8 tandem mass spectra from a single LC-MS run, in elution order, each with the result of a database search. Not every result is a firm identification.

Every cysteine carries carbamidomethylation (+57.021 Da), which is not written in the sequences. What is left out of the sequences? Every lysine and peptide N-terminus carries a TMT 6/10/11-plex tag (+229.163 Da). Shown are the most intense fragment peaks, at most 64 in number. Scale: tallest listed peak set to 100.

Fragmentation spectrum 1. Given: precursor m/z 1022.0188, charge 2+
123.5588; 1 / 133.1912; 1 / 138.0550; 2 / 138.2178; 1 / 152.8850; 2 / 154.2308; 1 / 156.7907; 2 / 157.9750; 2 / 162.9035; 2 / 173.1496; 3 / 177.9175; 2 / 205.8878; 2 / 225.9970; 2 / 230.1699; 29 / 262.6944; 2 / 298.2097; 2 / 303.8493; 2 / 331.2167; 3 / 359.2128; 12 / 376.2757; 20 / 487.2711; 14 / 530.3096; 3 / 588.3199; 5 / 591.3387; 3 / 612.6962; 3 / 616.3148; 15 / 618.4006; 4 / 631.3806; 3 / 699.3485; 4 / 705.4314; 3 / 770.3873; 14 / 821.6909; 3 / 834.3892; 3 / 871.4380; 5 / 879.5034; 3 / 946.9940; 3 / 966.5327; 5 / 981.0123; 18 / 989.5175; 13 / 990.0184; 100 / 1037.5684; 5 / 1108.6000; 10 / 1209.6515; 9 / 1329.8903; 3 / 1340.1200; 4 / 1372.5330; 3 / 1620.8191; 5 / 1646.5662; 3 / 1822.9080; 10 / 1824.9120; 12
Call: EQEM(+15.99)ATAASSSSLEK [99%]
Peaks accounted for:
mz,ion
230.1699,whole tag
331.2167,a1
359.2128,b1
376.2757,y1
487.2711,b2
588.3199,a3
616.3148,b3
618.4006,y3
699.3485,b4-CH4SO
705.4314,y4
770.3873,b5-CH4SO
834.3892,b5
871.4380,b6-CH4SO
879.5034,y6
966.5327,y7
990.0184,prec-CH4SO++
1037.5684,y8
1108.6000,y9
1209.6515,y10
1620.8191,y14-CH4SO

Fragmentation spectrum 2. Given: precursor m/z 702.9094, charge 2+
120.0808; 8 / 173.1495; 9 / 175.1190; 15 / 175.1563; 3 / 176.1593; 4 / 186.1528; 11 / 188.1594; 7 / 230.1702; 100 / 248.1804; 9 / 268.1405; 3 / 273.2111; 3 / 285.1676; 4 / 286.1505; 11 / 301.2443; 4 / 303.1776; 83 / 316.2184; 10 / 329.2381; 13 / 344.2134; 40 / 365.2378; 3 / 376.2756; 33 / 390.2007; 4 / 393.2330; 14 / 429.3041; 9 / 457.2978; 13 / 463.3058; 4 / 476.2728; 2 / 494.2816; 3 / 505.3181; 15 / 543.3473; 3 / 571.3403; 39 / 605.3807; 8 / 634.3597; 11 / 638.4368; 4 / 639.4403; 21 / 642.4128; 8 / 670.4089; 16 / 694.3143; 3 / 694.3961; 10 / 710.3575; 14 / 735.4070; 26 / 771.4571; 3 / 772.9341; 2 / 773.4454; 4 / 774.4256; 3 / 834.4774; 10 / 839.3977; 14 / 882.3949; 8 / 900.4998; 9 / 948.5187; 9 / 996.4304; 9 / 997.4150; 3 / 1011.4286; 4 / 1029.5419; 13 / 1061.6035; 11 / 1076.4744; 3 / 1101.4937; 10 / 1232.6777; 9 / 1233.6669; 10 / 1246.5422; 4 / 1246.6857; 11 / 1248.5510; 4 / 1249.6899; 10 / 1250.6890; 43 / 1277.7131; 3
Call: NLNVTEEK [99%]
Taxon: Homo sapiens
Peaks accounted for:
mz,ion
230.1702,whole tag
316.2184,a1
344.2134,b1
376.2756,y1
429.3041,a2
457.2978,b2
505.3181,y2
543.3473,a3
571.3403,b3
634.3597,y3
642.4128,a4
670.4089,b4
694.3961,prec-NH3++
735.4070,y4
771.4571,b5
834.4774,y5
900.4998,b6
948.5187,y6
1029.5419,b7
1061.6035,y7

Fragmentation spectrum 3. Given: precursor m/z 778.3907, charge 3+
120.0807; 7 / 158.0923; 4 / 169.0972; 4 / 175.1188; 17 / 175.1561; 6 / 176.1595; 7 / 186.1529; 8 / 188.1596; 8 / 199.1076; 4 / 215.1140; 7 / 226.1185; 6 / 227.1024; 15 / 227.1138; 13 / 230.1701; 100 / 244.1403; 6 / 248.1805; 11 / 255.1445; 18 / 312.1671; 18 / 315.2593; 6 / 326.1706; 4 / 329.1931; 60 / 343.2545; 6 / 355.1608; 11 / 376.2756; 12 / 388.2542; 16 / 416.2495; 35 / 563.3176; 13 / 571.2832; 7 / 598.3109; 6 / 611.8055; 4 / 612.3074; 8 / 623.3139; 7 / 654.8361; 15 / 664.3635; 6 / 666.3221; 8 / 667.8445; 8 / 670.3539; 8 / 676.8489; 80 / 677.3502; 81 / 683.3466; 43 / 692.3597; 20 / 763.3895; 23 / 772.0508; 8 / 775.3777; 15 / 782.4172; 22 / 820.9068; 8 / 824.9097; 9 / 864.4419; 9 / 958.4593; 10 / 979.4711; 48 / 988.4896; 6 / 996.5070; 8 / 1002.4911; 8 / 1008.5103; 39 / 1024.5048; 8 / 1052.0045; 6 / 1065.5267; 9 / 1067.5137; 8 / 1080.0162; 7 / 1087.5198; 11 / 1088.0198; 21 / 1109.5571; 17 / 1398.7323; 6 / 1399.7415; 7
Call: WFEATDSRTPEVPAGEGPR at M+2 [99%]
Taxon: Homo sapiens
Peaks accounted for:
mz,ion
120.0807,immonium F
158.0923,y1-NH3
169.0972,internal-PA
175.1188,y1
199.1076,internal-TP
226.1185,internal-PAG
227.1024,internal-PE
230.1701,whole tag
244.1403,internal-SR
255.1445,y2-NH3
312.1671,y3-NH3
326.1706,internal-PEV
329.1931,y3
355.1608,internal-PAGE
388.2542,a1
416.2495,b1
563.3176,b2
611.8055,b8++
612.3074,b8++ isotope
664.3635,a3
666.3221,y7-NH3
667.8445,y13-H2O++
676.8489,y13++
677.3502,y13++ isotope
683.3466,y7
692.3597,b3
763.3895,b4
772.0508,prec-NH3+++
775.3777,b11++
782.4172,y8
824.9097,b12++
864.4419,b5
958.4593,y18++
979.4711,b6
1008.5103,y10
1109.5571,y11

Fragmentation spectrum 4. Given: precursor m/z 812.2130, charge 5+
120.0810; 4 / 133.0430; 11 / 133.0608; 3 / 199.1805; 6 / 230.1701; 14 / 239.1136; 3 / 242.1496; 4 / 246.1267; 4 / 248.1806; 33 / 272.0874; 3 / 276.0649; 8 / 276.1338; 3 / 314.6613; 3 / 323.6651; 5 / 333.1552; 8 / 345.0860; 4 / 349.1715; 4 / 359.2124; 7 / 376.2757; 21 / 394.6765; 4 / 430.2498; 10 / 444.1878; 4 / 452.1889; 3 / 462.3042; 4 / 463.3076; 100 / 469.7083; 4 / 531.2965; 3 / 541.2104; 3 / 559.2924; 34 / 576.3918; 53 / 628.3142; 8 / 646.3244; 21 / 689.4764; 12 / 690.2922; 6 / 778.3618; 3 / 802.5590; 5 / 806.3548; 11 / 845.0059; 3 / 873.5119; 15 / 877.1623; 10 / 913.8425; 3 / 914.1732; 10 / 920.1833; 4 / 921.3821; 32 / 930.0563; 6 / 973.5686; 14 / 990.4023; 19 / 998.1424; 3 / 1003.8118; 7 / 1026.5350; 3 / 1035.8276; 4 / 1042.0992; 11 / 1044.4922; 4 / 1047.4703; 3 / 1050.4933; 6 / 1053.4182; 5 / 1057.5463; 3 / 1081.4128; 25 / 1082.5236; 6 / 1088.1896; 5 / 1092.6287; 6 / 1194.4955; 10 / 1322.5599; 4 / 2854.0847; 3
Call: EAESCDCLQGFQLTHSLGGGTGSGM(+15.99)GTLLISKIR at M+2 [40%] or EAESCDCLQGFQLTHSLGGGTGSGM(+15.99)GTLLLSKIR at M+2 [40%] or EAESCDCLQGFQ(+0.98)LTHSLGGGTGSGM(+15.99)GTLLISKIR at M+1 [5%]
Peaks accounted for for the first candidate:
mz,ion
120.0810,immonium F
133.0430,immonium C(cam)
230.1701,whole tag
333.1552,internal-QGF
359.2124,b1
430.2498,b2
531.2965,a3
559.2924,b3
628.3142,b4-H2O
646.3244,b4
778.3618,a5
806.3548,b5
921.3821,b6
1053.4182,a7
1081.4128,b7
1194.4955,b8
1322.5599,b9

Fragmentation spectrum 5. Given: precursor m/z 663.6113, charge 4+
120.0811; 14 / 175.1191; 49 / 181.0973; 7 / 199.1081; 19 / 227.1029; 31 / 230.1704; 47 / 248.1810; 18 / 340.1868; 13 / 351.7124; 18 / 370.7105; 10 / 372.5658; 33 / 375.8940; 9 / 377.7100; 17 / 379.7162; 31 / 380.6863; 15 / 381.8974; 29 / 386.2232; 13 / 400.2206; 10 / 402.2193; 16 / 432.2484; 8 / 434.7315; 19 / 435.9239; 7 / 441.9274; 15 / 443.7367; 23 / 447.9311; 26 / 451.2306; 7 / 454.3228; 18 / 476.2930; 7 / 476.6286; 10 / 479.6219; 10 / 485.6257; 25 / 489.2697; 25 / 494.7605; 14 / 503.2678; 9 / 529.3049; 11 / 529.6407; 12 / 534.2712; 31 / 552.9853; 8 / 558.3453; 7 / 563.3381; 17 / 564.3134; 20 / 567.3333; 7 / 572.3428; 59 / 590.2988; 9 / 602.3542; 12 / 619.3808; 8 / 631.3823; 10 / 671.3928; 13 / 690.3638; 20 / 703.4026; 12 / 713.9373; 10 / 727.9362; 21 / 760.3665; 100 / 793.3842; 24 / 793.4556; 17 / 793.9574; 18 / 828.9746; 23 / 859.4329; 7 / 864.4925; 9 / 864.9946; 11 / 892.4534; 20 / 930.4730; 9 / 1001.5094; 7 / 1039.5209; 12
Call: GDTSM(+15.99)LKPTLMAAVPEIMDR at M+1 [70%] or GDTSMLKPTLM(+15.99)AAVPEIMDR at M+1 [15%]
The peaks do not settle the modification site.
Taxon: Homo sapiens
Peaks accounted for for the first candidate:
mz,ion
175.1191,y1
230.1704,whole tag
340.1868,internal-PEI
380.6863,y6++
402.2193,b2
503.2678,b3
534.2712,y4
590.2988,b4
760.3665,y6
859.4329,y7
930.4730,y8
1001.5094,y9

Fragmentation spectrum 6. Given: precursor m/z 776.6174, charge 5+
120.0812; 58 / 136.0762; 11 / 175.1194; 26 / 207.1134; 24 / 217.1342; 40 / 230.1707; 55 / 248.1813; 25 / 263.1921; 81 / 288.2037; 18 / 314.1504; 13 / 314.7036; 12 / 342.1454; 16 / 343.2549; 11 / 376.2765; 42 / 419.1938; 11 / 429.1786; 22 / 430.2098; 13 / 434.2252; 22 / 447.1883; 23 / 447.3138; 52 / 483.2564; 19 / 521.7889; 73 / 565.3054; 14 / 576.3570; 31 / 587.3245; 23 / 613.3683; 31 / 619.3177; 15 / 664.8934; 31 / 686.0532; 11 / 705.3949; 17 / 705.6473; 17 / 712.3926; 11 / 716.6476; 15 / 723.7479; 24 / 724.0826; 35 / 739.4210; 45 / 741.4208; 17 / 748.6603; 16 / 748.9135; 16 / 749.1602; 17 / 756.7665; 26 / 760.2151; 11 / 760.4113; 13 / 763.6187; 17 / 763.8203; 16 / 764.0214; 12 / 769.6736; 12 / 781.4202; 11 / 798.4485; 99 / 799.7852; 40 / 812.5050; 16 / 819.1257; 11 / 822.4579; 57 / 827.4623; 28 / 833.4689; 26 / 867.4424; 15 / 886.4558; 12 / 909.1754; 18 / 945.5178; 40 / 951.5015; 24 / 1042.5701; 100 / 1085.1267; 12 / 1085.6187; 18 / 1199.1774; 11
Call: LERPVIYIDQTRENVLVETLNHEM(+15.99)YEAK at M+2 [90%] or LERPVIYIDQTRENVLVETLN(+0.98)HEM(+15.99)YEAK at M+1 [5%]
Either deamidation, or the instrument picked a heavier isotope.
Taxon: Homo sapiens
Peaks accounted for for the first candidate:
mz,ion
136.0762,immonium Y
230.1707,whole tag
314.7036,b3++
343.2549,b1
376.2765,y1
447.3138,y2
576.3570,y3
664.8934,b9++
686.0532,b15+++
723.7479,b16+++
724.0826,b16+++ isotope
739.4210,y4
756.7665,b17+++
799.7852,b18+++
822.4579,y5-CH4SO
833.4689,b19+++
886.4558,y5
909.1754,b21+++
951.5015,y6-CH4SO
1085.1267,b16++
1199.1774,b18++

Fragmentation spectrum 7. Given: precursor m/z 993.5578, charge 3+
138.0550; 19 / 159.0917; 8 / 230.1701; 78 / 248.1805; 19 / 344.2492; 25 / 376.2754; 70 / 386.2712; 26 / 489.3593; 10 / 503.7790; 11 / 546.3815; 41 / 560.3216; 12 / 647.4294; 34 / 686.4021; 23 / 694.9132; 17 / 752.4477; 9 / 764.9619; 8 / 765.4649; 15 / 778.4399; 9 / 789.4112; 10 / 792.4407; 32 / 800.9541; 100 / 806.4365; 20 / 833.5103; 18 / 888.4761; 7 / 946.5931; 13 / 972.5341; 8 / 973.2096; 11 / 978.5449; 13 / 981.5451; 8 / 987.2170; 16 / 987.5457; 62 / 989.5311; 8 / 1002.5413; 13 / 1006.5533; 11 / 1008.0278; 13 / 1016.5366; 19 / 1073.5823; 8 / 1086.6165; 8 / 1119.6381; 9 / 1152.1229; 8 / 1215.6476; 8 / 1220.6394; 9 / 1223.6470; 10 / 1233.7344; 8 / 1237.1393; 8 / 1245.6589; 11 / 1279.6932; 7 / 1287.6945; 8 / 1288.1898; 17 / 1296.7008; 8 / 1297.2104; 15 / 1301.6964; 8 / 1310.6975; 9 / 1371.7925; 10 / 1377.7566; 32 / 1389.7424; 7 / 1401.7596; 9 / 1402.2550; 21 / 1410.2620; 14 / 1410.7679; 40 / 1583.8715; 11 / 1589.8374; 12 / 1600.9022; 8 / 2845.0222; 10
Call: RGSFEVTLLRPDGSSAELWTGIK at M+1 [99%]
Taxon: Homo sapiens
Peaks accounted for:
mz,ion
159.0917,immonium W
230.1701,whole tag
376.2754,y1
386.2712,b1
489.3593,y2
503.7790,b7++
546.3815,y3
560.3216,b8++
647.4294,y4
686.4021,b10-NH3++
694.9132,b10++
778.4399,a5
789.4112,b5-NH3
792.4407,b12-NH3++
800.9541,b12++
806.4365,b5
833.5103,y5
888.4761,b6-NH3
946.5931,y6
987.2170,prec-H2O+++
987.5457,prec-NH3+++
989.5311,b7-NH3
1006.5533,b7
1008.0278,b17-NH3++
1016.5366,b17++
1086.6165,y18++
1119.6381,b8
1287.6945,y22-H2O++
1288.1898,y22-NH3++
1296.7008,y22++
1297.2104,y22++ isotope
1301.6964,b22++
1371.7925,b10-NH3
1377.7566,y11
1583.8715,b12-NH3
1589.8374,y13
1600.9022,b12

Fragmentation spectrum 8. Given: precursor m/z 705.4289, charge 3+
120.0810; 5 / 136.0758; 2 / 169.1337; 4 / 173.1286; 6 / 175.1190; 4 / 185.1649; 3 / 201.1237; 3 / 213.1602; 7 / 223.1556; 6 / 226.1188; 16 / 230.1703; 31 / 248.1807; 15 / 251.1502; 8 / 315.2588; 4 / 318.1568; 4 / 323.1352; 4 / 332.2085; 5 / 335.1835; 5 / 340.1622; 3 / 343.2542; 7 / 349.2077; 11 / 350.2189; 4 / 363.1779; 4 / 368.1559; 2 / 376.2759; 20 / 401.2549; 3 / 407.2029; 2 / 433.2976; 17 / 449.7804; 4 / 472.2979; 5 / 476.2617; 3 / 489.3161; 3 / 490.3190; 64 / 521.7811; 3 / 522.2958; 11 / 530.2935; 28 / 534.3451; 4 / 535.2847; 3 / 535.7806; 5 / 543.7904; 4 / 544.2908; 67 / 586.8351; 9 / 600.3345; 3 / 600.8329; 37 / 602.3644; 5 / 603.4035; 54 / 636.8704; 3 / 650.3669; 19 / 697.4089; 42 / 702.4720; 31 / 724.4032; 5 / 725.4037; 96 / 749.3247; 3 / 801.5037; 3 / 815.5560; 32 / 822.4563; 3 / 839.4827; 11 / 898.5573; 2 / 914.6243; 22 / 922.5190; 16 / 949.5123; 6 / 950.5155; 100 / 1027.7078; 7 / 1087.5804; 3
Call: IED(-18.01)GVPQHLVLVLGGK [85%]
Taxon: Homo sapiens
Peaks accounted for:
mz,ion
185.1649,internal-LV-CO
213.1602,internal-LV
223.1556,internal-HL-CO
226.1188,internal-PQ
230.1703,whole tag
251.1502,internal-HL
315.2588,a1
343.2542,b1
350.2189,internal-HLV
363.1779,internal-PQH
376.2759,y1
433.2976,y2
472.2979,b2
476.2617,internal-PQHL
490.3190,y3
535.2847,b8-H2O++
535.7806,b8-NH3++
544.2908,b8++
600.8329,b9++
603.4035,y4
650.3669,b10++
697.4089,a5
702.4720,y5
725.4037,b5
815.5560,y6
822.4563,b6
914.6243,y7
922.5190,a7
950.5155,b7
1027.7078,y8
1087.5804,b8

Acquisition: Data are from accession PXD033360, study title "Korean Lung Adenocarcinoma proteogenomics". The origin of the sample is Homo sapiens. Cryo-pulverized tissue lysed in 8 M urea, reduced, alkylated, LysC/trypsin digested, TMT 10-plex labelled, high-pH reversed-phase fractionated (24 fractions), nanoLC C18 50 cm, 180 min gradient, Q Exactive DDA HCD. Conditions of this sample: material: lung tissue; clinical group: never-smoker lung adenocarcinoma without EGFR or ALK alteration; extract: tryptic peptides, high-pH reversed-phase fraction, global proteome; fraction: 12. Proteins were subjected to digestion with trypsin. Note that the data were acquired on Q Exactive with HCD fragmentation.